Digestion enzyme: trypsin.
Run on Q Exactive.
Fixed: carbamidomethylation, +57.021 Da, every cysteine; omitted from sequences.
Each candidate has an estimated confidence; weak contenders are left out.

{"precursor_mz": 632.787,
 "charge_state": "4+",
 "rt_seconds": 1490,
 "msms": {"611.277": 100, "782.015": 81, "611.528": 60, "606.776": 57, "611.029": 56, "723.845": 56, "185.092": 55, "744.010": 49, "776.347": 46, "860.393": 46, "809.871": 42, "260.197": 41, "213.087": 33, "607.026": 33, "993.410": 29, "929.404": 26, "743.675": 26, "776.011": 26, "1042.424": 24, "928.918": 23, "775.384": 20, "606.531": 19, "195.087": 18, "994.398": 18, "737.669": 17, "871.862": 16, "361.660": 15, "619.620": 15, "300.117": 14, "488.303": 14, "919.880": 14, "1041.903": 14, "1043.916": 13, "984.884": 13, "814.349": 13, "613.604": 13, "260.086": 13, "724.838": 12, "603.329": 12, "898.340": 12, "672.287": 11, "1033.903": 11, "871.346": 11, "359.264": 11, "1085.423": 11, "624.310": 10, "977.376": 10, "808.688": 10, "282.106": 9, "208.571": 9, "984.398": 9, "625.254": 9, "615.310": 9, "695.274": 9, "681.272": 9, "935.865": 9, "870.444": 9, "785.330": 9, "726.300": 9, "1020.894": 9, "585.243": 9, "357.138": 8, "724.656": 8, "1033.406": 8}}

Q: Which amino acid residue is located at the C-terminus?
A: That is lysine (K).

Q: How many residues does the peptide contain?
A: It has 25 residues.

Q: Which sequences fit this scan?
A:
1. SPDGSVEHTGDNRTGAGDGDDEVIK: very strong, 99%

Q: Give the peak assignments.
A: b2 (185.09), int. DGS (260.09), y2 (260.20), b3-H2O (282.11), b3 (300.12), b4 (357.14), y3 (359.26), y4 (488.30), b18 3+ (585.24), y5 (603.33), y24 4+ (611.03), y24 4+ M+1 (611.28), y24 4+ M+2 (611.53), y18 3+ (619.62), b7 (672.29), y14 2+ (723.85), y21 3+ (724.66), y22 3+ (743.68), y22 3+ M+1 (744.01), y7 (775.38), y23 3+ (782.02), y16 2+ (809.87), y17 2+ (860.39), y18 2+ (928.92), y9-H2O (929.40), b21 2+ (1020.89), b22 2+ (1085.42)